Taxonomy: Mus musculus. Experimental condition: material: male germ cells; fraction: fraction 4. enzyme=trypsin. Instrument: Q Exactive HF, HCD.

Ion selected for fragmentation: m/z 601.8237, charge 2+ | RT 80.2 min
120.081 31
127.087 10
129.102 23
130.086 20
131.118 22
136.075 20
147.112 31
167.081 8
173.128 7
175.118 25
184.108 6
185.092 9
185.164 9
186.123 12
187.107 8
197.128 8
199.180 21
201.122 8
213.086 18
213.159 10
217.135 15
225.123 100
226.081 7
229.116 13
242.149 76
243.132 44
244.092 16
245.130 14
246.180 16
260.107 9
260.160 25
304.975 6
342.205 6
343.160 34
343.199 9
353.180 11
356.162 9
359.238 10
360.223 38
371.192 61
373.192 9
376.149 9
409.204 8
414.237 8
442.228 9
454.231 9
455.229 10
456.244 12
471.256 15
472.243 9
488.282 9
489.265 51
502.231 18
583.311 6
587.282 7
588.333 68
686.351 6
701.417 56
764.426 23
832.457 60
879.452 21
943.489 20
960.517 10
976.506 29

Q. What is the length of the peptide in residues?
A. 10 amino acid residues.

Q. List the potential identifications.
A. (+42.01)-SLQMIVENVK (confidence 99%)

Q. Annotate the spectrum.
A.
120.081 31 n/a
127.087 10 n/a
129.102 23 y1-H2O
130.086 20 y1-NH3
131.118 22 n/a
136.075 20 n/a
147.112 31 y1
167.081 8 n/a
173.128 7 n/a
175.118 25 n/a
184.108 6 n/a
185.092 9 n/a
185.164 9 int IV-CO
186.123 12 n/a
187.107 8 n/a
197.128 8 n/a
199.180 21 n/a
201.122 8 int VE-CO
213.086 18 n/a
213.159 10 int IV
217.135 15 int MI-CO
225.123 100 b2-H2O
226.081 7 int EN-H2O
229.116 13 int VE
242.149 76 int LQ
243.132 44 b2
244.092 16 int EN
245.130 14 int MI
246.180 16 y2
260.107 9 int QM
260.160 25 n/a
304.975 6 n/a
342.205 6 y6-H2O^2
343.160 34 int VEN
343.199 9 a3
353.180 11 b3-H2O
356.162 9 n/a
359.238 10 n/a
360.223 38 y3
371.192 61 b3
373.192 9 int LQM
376.149 9 n/a
409.204 8 n/a
414.237 8 n/a
442.228 9 int VENV
454.231 9 n/a
455.229 10 n/a
456.244 12 int IVEN
471.256 15 y4-H2O
472.243 9 y4-NH3
488.282 9 n/a
489.265 51 y4
502.231 18 b4
583.311 6 n/a
587.282 7 n/a
588.333 68 y5
686.351 6 n/a
701.417 56 y6
764.426 23 n/a
832.457 60 y7
879.452 21 n/a
943.489 20 y8-NH3
960.517 10 y8
976.506 29 n/a

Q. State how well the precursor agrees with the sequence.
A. The error is -4.0 ppm, given a calculated m/z of 601.8261.

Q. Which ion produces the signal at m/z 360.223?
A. The ion observed at m/z 360.223 is y3. It represents the last 3 residues (NVK), charge 1+.

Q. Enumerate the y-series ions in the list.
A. y1, y2, y3, y4, y5, y6, y7 and y8.

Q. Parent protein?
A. Katanin p60 ATPase-containing subunit A1 (Katna1, Q9WV86), residues 2 to 11.